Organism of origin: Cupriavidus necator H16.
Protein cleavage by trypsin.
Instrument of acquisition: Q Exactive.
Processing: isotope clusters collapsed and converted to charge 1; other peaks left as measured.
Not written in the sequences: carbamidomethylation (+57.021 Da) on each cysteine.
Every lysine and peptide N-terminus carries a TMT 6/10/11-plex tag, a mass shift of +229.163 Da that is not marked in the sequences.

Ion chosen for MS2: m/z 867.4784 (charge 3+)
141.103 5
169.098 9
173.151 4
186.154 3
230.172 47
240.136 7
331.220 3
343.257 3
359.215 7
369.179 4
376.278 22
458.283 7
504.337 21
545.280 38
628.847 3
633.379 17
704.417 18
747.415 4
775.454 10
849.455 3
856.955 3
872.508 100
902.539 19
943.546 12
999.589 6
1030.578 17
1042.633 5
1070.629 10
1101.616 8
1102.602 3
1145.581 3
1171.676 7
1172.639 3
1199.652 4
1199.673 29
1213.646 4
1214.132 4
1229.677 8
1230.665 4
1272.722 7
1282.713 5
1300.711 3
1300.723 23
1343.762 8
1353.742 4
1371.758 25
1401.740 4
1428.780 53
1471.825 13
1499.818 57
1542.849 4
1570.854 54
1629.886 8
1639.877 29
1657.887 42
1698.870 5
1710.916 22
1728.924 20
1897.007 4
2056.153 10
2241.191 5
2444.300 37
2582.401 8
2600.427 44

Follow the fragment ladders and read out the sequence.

The precursor is at m/z 867.4784, its charge is 3+, and its neutral mass is 2599.413 Da.

The y series goes from the C-terminus, and its starting value is water plus a proton (19.018):
y1 376.278: +357.260 = K(+229.16)
y2 504.337: +128.059 = Q
y3 633.379: +129.042 = E
y4 704.417: +71.038 = A
y5 775.454: +71.037 = A
y6 872.508: +97.054 = P
y7 943.546: +71.038 = A
y8 1030.578: +87.032 = S
y9 1101.616: +71.038 = A
y(n) 1229.677: +128.061 = a gap that could be Q, or A + G
y(n) 2056.153: +826.476 = a gap of unknown composition
Taking the last y ion from MH+ leaves 544.27 = a gap that could be E + W, after taking off the terminal +229.16

With a proton (1.007) as the starting point, the b ladder from the N-terminus reads:
b1 359.215: +358.208 = E with the terminal +229.16
b(n) 545.280: +186.065 = a gap that could be W, or A + D, or E + G
b(n) 902.539: +357.259 = K(+229.16)
b(n) 999.589: +97.050 = P
b(n) 1070.629: +71.040 = A
b(n) 1199.673: +129.044 = E
b(n) 1300.711: +101.038 = T
b(n) 1371.758: +71.047 = A
b(n) 1428.780: +57.022 = G
b(n) 1499.818: +71.038 = A
b(n) 1570.854: +71.036 = A
b(n) 1657.887: +87.033 = S
b(n) 1728.924: +71.037 = A
b(n) 1897.007: +168.083 = a gap that could be A + P

Result: E(186.065 Da)KPAETAGAASAPAAEQK, incomplete where a mass is shown.

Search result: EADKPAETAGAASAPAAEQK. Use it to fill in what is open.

The gap of 186.065 is AD, calculated 186.064.
Total: 2599.406 Da calculated, 2599.413 Da from the precursor.

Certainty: firm
Peak annotations:
m/z 141.103: int PA-CO
m/z 169.098: int PA
m/z 230.172: cleaved tag
m/z 240.136: int APA
m/z 331.220: a1
m/z 359.215: b1
m/z 369.179: int PAAE
m/z 376.278: y1
m/z 504.337: y2
m/z 545.280: b3
m/z 633.379: y3
m/z 704.417: y4
m/z 775.454: y5
m/z 872.508: y6
m/z 902.539: b4
m/z 943.546: y7
m/z 999.589: b5
m/z 1030.578: y8
m/z 1042.633: a6
m/z 1070.629: b6
m/z 1101.616: y9
m/z 1171.676: a7
m/z 1199.673: b7
m/z 1229.677: y11
m/z 1272.722: a8
m/z 1282.713: b8-H2O
m/z 1300.711: b8
m/z 1343.762: a9
m/z 1353.742: b9-H2O
m/z 1371.758: b9
m/z 1428.780: b10
m/z 1471.825: a11
m/z 1499.818: b11
m/z 1570.854: b12
m/z 1629.886: a13
m/z 1639.877: b13-H2O
m/z 1657.887: b13
m/z 1710.916: b14-H2O
m/z 1728.924: b14
m/z 1897.007: b16
m/z 2056.153: y17
m/z 2600.427: prec